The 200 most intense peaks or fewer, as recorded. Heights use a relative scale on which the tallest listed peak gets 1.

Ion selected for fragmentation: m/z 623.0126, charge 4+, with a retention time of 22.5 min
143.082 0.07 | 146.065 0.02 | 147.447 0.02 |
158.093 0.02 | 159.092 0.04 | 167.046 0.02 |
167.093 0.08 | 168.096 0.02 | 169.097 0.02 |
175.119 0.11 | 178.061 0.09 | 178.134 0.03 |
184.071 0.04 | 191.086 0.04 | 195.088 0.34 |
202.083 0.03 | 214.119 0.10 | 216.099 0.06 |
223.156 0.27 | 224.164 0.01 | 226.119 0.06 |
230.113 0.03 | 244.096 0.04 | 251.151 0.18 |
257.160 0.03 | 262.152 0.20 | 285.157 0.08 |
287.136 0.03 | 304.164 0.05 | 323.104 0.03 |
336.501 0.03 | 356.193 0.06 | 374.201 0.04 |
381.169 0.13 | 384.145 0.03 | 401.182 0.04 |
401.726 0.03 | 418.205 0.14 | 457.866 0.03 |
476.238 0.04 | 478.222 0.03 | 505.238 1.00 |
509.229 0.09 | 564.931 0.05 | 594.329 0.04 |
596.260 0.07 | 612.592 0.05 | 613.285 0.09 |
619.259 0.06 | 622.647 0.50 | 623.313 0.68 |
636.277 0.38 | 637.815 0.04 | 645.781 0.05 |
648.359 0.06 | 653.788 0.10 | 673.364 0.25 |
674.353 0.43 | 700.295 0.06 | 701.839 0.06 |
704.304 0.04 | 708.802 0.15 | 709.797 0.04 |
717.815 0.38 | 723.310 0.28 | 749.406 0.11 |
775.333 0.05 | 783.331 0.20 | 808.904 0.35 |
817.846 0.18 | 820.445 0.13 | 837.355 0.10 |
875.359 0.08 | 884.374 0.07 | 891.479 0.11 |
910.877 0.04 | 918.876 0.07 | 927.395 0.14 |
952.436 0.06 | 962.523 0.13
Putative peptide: GHWQSQSQEHTQMSNSMSNER (99%)
Mods: none | Backbone bonds with an ion: 14 of 20 | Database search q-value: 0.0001 | Neutral mass: 2488.021 Da | Stretches of unproven order: G1-H2, Q6-T11
Interpreted peaks:
ion	m/z
y1-NH3	158.093
W immonium	159.092
a2	167.093
a2 isotope	168.096
y1	175.119
internal-SN-H2O	184.071
b3++	191.086
b2	195.088
internal-SN	202.083
internal-QS	216.099
internal-TQ	230.113
internal-NE	244.096
y2-NH3	287.136
y2	304.164
b3	381.169
y3-NH3	401.182
y3	418.205
y4	505.238
b4	509.229
b5	596.260
y5-NH3	619.259
y5	636.277
b11++	653.788
b12-H2O++	708.802
b12++	717.815
y6	723.310
b13++	783.331
b14-H2O++	817.846
y7	837.355
b15-NH3++	875.359
b16-NH3++	918.876
b16++	927.395

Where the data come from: Organism: Arabidopsis thaliana. Sample conditions: strain: PSB-D; material: cell suspension culture. The enzyme used for digestion was trypsin. These spectra were measured on Q Exactive.